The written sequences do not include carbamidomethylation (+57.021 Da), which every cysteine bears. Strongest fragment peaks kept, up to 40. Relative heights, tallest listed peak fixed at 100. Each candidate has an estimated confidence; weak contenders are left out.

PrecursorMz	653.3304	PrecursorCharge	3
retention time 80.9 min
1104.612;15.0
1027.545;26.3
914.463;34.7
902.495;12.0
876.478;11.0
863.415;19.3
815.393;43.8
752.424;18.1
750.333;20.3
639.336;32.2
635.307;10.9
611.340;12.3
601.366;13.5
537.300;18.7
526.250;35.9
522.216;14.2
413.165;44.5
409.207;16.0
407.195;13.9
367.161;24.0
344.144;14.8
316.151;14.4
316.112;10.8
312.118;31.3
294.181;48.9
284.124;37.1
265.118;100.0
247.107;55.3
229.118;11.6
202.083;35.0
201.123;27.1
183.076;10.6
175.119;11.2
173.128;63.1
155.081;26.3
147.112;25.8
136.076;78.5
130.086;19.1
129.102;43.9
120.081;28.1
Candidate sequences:
1) EYPGEELLLVYDKDFK (confidence 0.90)
Modifications: none
Molecular formula: C92H136N18O29
Precursor error: -1.4 ppm
Share of listed intensity explained: 61%
Bond coverage: 7 of 15
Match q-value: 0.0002
From protein: Dynein axonemal intermediate chain 3 (Dnai3, B2RY71)
Residues: 99-114
Organism: Mus musculus
Order taken from the database: E1-L8, Y11-D12
Annotated peaks:
1104.612;15.0 = ?
1027.545;26.3 = y8
914.463;34.7 = y7
902.495;12.0 = ?
876.478;11.0 = ?
863.415;19.3 = ?
815.393;43.8 = y6
752.424;18.1 = ?
750.333;20.3 = ?
639.336;32.2 = internal PGEELL
635.307;10.9 = y5-17
611.340;12.3 = ?
601.366;13.5 = ?
537.300;18.7 = y4
526.250;35.9 = internal PGEEL
522.216;14.2 = internal YDKD
413.165;44.5 = internal PGEE
409.207;16.0 = y3
407.195;13.9 = internal YDK
367.161;24.0 = ?
344.144;14.8 = ?
316.151;14.4 = ?
316.112;10.8 = internal GEE
312.118;31.3 = ?
294.181;48.9 = y2
284.124;37.1 = internal PGE
265.118;100.0 = a2
247.107;55.3 = ?
229.118;11.6 = ?
202.083;35.0 = ?
201.123;27.1 = ?
183.076;10.6 = ?
175.119;11.2 = ?
173.128;63.1 = ?
155.081;26.3 = ?
147.112;25.8 = y1
136.076;78.5 = imm Y
130.086;19.1 = y1-17
129.102;43.9 = y1-18
120.081;28.1 = imm F

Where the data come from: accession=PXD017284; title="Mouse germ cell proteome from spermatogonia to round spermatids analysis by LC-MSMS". Sample origin: Mus musculus. Sample conditions: material: male germ cells; time: round spermatids; fraction: fraction 1. The proteins were cleaved with trypsin. Peptides were fragmented with HCD and the spectra were recorded on Q Exactive HF.